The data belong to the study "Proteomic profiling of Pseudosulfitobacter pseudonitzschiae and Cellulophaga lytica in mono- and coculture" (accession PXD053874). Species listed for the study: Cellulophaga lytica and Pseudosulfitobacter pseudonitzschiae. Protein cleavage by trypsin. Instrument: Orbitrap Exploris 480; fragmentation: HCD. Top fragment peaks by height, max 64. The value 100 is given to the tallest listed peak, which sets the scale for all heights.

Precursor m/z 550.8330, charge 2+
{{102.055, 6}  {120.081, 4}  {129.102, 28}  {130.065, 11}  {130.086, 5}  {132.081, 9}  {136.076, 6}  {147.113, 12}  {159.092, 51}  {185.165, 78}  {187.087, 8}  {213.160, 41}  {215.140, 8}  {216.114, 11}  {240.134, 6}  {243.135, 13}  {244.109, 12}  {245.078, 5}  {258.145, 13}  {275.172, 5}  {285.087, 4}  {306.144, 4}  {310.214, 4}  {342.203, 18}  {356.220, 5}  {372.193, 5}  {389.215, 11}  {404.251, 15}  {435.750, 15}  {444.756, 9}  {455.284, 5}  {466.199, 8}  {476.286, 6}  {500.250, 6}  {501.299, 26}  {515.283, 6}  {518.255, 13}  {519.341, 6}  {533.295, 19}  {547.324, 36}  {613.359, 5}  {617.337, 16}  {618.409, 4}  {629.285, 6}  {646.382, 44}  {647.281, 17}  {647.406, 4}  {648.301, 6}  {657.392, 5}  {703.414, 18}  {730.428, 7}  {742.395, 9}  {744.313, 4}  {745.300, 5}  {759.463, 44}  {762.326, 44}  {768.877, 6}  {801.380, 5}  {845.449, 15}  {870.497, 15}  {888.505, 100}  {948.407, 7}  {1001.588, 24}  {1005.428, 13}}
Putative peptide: VLELLEKEK
P(correct): 99%
Mods: none | Formula: C50H89N11O16 | Calculated mass: 1099.6489 Da | Precursor mass error: +2.3 ppm | Share of listed intensity explained: 56% | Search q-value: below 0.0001 | Species: Cellulophaga lytica | Residues whose order the peaks leave open: K7-E8
Matched peaks:
{{102.055, 6}(imm(E))  {120.081, 4}(?)  {129.102, 28}(y1-H2O)  {130.065, 11}(?)  {130.086, 5}(y1-NH3)  {132.081, 9}(?)  {136.076, 6}(?)  {147.113, 12}(y1)  {159.092, 51}(?)  {185.165, 78}(a2)  {187.087, 8}(?)  {213.160, 41}(b2)  {215.140, 8}(int(LE-CO))  {216.114, 11}(?)  {240.134, 6}(?)  {243.135, 13}(int(LE))  {244.109, 12}(?)  {245.078, 5}(?)  {258.145, 13}(y2-H2O)  {275.172, 5}(?)  {285.087, 4}(?)  {306.144, 4}(?)  {310.214, 4}(?)  {342.203, 18}(b3)  {356.220, 5}(int(LEL))  {372.193, 5}(?)  {389.215, 11}(?)  {404.251, 15}(y3)  {435.750, 15}(y7-H2O²⁺)  {444.756, 9}(y7²⁺)  {455.284, 5}(b4)  {466.199, 8}(?)  {476.286, 6}(?)  {500.250, 6}(?)  {501.299, 26}(y8²⁺)  {515.283, 6}(y4-H2O)  {518.255, 13}(?)  {519.341, 6}(?)  {533.295, 19}(y4)  {547.324, 36}(?)  {613.359, 5}(?)  {617.337, 16}(?)  {618.409, 4}(?)  {629.285, 6}(?)  {646.382, 44}(y5)  {647.281, 17}(?)  {647.406, 4}(?)  {648.301, 6}(?)  {657.392, 5}(?)  {703.414, 18}(?)  {730.428, 7}(?)  {742.395, 9}(?)  {744.313, 4}(?)  {745.300, 5}(?)  {759.463, 44}(y6)  {762.326, 44}(?)  {768.877, 6}(?)  {801.380, 5}(?)  {845.449, 15}(?)  {870.497, 15}(y7-H2O)  {888.505, 100}(y7)  {948.407, 7}(?)  {1001.588, 24}(y8)  {1005.428, 13}(?)}
Probably co-isolated: KLYAAVGWDEENQK, 3+, precursor 550.94. Ions: 275.172 -> y2, 389.215 -> y3, 476.286 -> b4, 518.255 -> y4, 547.324 -> b5, 703.414 -> b7, 762.326 -> y6, 948.407 -> y7, 1005.428 -> y8